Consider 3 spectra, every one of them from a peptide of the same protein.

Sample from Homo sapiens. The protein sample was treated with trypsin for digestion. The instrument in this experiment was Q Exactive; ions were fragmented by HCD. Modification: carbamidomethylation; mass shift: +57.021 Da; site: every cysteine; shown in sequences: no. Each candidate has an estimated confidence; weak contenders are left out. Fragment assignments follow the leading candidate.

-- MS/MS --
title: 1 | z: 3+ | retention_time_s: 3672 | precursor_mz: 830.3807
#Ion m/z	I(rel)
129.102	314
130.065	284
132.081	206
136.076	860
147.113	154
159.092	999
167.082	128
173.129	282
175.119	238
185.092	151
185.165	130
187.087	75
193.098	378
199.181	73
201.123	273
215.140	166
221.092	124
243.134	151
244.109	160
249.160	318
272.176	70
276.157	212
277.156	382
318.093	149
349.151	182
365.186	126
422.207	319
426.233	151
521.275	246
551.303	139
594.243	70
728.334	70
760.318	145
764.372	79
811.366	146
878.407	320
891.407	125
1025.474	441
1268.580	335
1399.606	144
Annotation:
mz,ion
147.113,y1
365.186,y3
422.207,y4
521.275,y5
764.372,y7
878.407,y8
1025.474,y9
1268.580,y11
1399.606,y12
201.123,b2
594.243,b5
891.407,b8
129.102,y1-18
760.318,b7-18
173.129,a2
167.082,int. PS-18
185.092,int. PS
244.109,int. GW
318.093,int. SDD
426.233,int. PSLQ
136.076,immonium Y
159.092,immonium W
Plausible peptides: {"ISDDYPSLQAMGWFNNEVGSMK": "confident"}

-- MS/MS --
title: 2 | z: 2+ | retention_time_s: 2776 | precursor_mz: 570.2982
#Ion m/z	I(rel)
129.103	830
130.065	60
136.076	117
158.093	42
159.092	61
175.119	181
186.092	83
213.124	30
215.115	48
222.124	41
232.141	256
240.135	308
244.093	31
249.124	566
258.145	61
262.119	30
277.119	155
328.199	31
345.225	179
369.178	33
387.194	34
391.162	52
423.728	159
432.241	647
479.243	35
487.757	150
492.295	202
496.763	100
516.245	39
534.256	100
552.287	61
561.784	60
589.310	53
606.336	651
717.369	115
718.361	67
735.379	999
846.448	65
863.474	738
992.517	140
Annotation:
mz,ion
175.119,y1
232.141,y2
345.225,y3
492.295,y4
606.336,y5
735.379,y6
863.474,y7
432.241,y7^2
992.517,y8
496.763,y8^2
277.119,b2
534.256,b4
158.093,y1-17
215.115,y2-17
328.199,y3-17
589.310,y5-17
717.369,y6-18
846.448,y7-17
423.728,y7-17^2
487.757,y8-18^2
516.245,b4-18
249.124,a2
561.784,parent-17^2
240.135,int. EK-18
244.093,int. EN
258.145,int. EK
262.119,int. NF
391.162,int. ENF
Plausible peptides: {"FEKENFIGR": "confident"}

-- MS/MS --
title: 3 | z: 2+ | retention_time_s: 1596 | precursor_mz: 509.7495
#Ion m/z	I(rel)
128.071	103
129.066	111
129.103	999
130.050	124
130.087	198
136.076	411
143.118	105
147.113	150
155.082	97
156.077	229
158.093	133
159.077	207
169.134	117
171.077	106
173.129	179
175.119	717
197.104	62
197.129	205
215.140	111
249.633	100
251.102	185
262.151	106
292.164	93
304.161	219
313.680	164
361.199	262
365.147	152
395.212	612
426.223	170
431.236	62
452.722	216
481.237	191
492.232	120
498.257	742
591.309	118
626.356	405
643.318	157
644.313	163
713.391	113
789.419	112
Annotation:
mz,ion
175.119,y1
361.199,y2
498.257,y3
626.356,y4
313.680,y4^2
789.419,y5
395.212,y5^2
452.722,y6^2
481.237,y7^2
158.093,y1-17
292.164,int. YK
136.076,immonium Y
Plausible peptides: {"GGDYKHWR": "confident"}

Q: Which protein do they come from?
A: Beta-crystallin A3 (CRYBA1, P05813).

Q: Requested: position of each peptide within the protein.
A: FEKENFIGR (129-137), ISDDYPSLQAMGWFNNEVGSMK (141-162), GGDYKHWR (189-196).

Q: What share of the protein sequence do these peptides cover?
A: Coverage: 39 of 215 residues, 18%.